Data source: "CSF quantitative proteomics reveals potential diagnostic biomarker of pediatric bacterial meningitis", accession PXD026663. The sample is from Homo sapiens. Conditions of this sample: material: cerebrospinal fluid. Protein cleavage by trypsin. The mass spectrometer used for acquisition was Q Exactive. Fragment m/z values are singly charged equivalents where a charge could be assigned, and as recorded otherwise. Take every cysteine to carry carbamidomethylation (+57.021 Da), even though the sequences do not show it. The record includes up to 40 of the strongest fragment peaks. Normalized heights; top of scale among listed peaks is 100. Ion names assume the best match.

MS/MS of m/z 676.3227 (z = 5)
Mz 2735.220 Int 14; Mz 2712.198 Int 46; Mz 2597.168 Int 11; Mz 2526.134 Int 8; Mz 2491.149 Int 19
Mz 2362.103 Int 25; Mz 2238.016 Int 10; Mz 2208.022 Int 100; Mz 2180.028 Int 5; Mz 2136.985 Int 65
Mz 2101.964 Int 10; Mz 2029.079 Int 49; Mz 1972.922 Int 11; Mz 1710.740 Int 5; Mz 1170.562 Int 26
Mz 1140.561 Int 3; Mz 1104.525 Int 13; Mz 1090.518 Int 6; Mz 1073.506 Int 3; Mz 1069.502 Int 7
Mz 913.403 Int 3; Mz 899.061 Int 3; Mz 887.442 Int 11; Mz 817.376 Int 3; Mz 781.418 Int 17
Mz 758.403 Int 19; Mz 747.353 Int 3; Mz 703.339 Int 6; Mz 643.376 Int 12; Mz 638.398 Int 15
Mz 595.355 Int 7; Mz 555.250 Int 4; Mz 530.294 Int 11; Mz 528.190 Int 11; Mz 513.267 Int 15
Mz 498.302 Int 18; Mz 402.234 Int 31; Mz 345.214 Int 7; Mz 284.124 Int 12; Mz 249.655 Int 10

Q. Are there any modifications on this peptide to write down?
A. Negative.

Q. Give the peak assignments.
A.
345.214	y3
402.234	y4
530.294	y5
643.376	y6
758.403	y7
887.442	y8
1073.506	y10
1170.562	y11
1972.922	y20
2101.964	y21
2526.134	y25
2597.168	y26
2712.198	y27
498.302	b4
249.655	b4^2+
595.355	b5
781.418	b7
703.339	b13^2+
2136.985	b21
2208.022	b22
1104.525	b22^2+
2362.103	b24
2491.149	b25
2735.220	b27
513.267	y5-NH3
2180.028	a22
284.124	DPA internal
528.190	PGEED internal

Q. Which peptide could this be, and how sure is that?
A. LLRDPADASEAHESSSRGEAGAPGEEDIQGPTK, probability 0.99

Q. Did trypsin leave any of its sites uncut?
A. 2 missed: after R3 and R17.

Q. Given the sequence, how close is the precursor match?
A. Calc. m/z 676.3226, error +0.1 ppm.